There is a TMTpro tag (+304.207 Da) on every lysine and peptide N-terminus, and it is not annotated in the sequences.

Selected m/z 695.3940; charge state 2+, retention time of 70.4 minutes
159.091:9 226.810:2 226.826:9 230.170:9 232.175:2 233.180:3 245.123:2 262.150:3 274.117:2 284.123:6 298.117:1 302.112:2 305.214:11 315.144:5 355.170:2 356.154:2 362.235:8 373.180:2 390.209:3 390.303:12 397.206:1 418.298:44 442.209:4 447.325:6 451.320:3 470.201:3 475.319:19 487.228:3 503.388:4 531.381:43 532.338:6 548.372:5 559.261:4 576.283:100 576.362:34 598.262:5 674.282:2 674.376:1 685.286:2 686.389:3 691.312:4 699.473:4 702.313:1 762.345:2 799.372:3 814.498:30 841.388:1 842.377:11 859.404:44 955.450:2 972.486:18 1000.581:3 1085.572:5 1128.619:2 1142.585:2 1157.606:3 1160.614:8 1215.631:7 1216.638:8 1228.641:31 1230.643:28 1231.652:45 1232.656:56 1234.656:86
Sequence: LIPADWQSR, 99%
Molecular formula: C57[13C]7H101N15[15N]2O17
Error: -0.2 ppm
Intensity explained: 48%
Backbone bonds with an ion: 7 of 8
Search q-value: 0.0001
Neutral mass: 1388.773 Da
Ion assignments: 576.283 is y4 | 859.404 is y7 | 418.298 is b1 | 531.381 is b2 | 814.498 is b5 | 972.486 is y8 | 390.303 is a1 | 305.214 is whole tag | 842.377 is y7-NH3 | 159.091 is imm(W) | 284.123 is internal PAD | 598.262 is internal PADWQ | 315.144 is internal WQ | 503.388 is a2 | 559.261 is y4-NH3 | 699.473 is b4 | 691.312 is y5 | 1000.581 is b6 | 262.150 is y2 | 470.201 is internal PADW | 686.389 is prec-H2O^2 | 390.209 is y3 | 674.282 is y5-NH3 | 373.180 is y3-NH3 | 245.123 is y2-NH3 | 274.117 is internal DW-CO | 302.112 is internal DW | 762.345 is y6 | 841.388 is y7-H2O | 397.206 is internal IPAD

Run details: Proteins were subjected to digestion with trypsin. What were the spectra measured on? Orbitrap Fusion Lumos.